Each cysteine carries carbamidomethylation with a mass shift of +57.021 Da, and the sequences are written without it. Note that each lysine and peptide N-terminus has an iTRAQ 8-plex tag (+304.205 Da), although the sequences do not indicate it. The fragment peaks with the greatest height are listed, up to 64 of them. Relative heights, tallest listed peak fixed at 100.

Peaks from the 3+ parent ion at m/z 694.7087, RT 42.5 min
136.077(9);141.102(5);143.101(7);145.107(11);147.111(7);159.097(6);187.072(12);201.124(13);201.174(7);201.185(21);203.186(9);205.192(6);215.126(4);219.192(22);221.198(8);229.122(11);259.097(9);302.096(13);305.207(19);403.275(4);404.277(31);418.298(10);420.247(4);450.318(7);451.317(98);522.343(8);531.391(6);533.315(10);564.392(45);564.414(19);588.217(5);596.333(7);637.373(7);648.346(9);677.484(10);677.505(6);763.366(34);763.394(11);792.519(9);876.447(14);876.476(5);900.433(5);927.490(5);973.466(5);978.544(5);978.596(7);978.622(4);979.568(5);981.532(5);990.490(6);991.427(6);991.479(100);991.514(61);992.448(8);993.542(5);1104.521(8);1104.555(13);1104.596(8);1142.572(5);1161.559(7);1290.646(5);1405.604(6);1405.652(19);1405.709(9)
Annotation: internal GED 302.096, b1 404.277, y1 451.317, b2 533.315, y2 564.392, b3 648.346, y3 677.484, b4 763.366, y4 792.519, b5 876.476, b6-18 973.466, y6 978.596, b6 991.479, b7 1104.555, b9 1290.646, b10 1405.652
Top hit: VEDDLDIGEDLLK (prob. 99%)
Mods: only the fixed ones
Formula: C77[13C]14H152N20[15N]2O32
Calculated mass: 2081.1353 Da
Intensity explained: 48%
Backbone bonds with an ion: 11 of 12
Precursor neutral mass: 2081.104 Da
Residues the ladder does not order: G8-E9

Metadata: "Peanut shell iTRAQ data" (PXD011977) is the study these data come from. Origin (species): Arachis hypogaea. Sample details: run type: fraction series; material: shell; extract: high-pH reversed-phase peptide fraction; itraq channels: mixed treatment conditions. For digestion, trypsin was used. Instrument = TripleTOF 5600.